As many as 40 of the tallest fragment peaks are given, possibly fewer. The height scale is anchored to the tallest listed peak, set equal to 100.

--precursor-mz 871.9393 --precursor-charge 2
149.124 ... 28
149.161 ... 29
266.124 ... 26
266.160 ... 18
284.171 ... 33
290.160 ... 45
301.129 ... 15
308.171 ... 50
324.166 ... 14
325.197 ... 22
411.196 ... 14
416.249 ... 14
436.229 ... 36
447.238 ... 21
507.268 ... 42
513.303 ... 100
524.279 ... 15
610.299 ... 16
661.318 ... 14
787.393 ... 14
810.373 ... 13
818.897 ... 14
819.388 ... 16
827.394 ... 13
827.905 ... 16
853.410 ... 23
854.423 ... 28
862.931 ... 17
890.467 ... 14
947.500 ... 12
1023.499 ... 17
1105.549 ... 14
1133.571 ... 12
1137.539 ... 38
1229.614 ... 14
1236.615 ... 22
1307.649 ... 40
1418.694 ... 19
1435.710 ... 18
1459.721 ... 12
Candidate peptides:
  GLHQAVNGLGWYYHK: near certain, 99%
Mods: none
Formula: C82H115N23O20
Theoretical neutral mass: 1741.8689 Da
Intensity explained: 58%
Bonds covered: 10 of 14
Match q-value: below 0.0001
From protein: Protein sel-1 homolog 3 (SEL1L3, Q68CR1)
Residues: 761-775
Stretches of unproven order: G1-H3, G8-L9, H14-K15
Interpreted peaks:
149.124 ... 28 (unknown)
149.161 ... 29 (unknown)
266.124 ... 26 (int. HQ)
266.160 ... 18 (y2-H2O)
284.171 ... 33 (y2)
290.160 ... 45 (b3-H2O)
301.129 ... 15 (int. YH)
308.171 ... 50 (b3)
324.166 ... 14 (unknown)
325.197 ... 22 (unknown)
411.196 ... 14 (unknown)
416.249 ... 14 (unknown)
436.229 ... 36 (b4)
447.238 ... 21 (y3)
507.268 ... 42 (b5)
513.303 ... 100 (unknown)
524.279 ... 15 (unknown)
610.299 ... 16 (y4)
661.318 ... 14 (unknown)
787.393 ... 14 (unknown)
810.373 ... 13 (unknown)
818.897 ... 14 (unknown)
819.388 ... 16 (unknown)
827.394 ... 13 (unknown)
827.905 ... 16 (unknown)
853.410 ... 23 (y6)
854.423 ... 28 (unknown)
862.931 ... 17 (p-H2O^2)
890.467 ... 14 (b9)
947.500 ... 12 (b10)
1023.499 ... 17 (y8)
1105.549 ... 14 (unknown)
1133.571 ... 12 (b11)
1137.539 ... 38 (y9)
1229.614 ... 14 (unknown)
1236.615 ... 22 (y10)
1307.649 ... 40 (y11)
1418.694 ... 19 (y12-NH3)
1435.710 ... 18 (y12)
1459.721 ... 12 (b13)
Likely co-fragmented peptide: SVHSLISDFKDPPTAK [z=2] - 324.17 is b3; 411.20 is b4; 416.25 is y4; 513.30 is y5; 524.28 is b5; 1105.55 is y10; 1229.61 is b11

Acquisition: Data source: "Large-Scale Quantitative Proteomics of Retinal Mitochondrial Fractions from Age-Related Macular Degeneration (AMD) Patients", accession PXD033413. The specimen is from Homo sapiens. Conditions of this sample: material: retinal pigment epithelium, organelle-enriched fraction; clinical group: no AMD (Minnesota Grading System stage 1). The proteins had been digested by trypsin. Instrument of acquisition: Orbitrap Fusion Lumos.